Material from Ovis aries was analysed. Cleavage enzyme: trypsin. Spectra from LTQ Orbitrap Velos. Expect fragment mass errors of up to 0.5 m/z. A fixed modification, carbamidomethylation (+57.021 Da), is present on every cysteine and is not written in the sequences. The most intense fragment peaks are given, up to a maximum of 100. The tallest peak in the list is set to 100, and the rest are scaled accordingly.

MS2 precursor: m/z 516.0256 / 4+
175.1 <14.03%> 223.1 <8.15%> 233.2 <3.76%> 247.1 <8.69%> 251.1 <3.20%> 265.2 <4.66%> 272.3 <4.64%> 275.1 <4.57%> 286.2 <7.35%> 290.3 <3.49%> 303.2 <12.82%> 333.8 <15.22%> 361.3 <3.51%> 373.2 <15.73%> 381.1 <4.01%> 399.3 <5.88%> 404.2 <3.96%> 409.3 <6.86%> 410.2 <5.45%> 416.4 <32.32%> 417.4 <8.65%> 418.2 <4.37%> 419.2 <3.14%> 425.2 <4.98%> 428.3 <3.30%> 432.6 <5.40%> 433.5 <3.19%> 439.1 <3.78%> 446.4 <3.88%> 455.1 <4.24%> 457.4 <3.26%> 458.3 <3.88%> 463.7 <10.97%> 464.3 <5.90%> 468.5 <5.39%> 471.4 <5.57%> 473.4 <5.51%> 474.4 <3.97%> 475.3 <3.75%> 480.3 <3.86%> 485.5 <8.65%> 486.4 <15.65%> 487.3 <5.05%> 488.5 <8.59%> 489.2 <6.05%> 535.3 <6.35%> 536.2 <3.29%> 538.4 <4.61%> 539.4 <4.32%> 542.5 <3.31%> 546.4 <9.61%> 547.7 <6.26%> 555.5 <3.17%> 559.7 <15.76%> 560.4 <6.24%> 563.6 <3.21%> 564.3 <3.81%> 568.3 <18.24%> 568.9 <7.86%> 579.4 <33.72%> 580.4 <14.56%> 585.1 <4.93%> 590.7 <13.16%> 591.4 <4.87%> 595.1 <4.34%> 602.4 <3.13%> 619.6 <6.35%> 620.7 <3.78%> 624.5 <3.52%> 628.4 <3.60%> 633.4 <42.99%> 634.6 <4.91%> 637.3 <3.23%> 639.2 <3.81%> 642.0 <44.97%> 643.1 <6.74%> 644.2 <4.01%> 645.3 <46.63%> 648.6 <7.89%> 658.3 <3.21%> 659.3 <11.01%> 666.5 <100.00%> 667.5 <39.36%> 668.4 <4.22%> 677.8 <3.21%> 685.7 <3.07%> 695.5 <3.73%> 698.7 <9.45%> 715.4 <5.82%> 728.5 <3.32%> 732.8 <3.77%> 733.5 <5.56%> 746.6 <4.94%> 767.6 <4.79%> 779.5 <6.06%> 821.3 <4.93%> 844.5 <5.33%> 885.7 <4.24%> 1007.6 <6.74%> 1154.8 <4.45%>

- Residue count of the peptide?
  16 residues in total.

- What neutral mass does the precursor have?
  M = (m/z − 1.00728) × 4 = 2060.073 Da.

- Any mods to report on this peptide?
  Modifications to report: none.

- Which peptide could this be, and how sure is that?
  {"VLCRIHYDTMIENLKR": "99%"}

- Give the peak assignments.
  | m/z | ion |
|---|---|
| 175.1 | y1 |
| 303.2 | y2 |
| 416.4 | y3 |
| 659.3 | y5 |
| 560.4 | y9++ |
| 642.0 | y10++ |
| 373.2 | b3 |
| 645.3 | b10++ |
| 286.2 | y2-NH3 |
| 399.3 | y3-NH3 |
| 417.4 | y3 M+1 |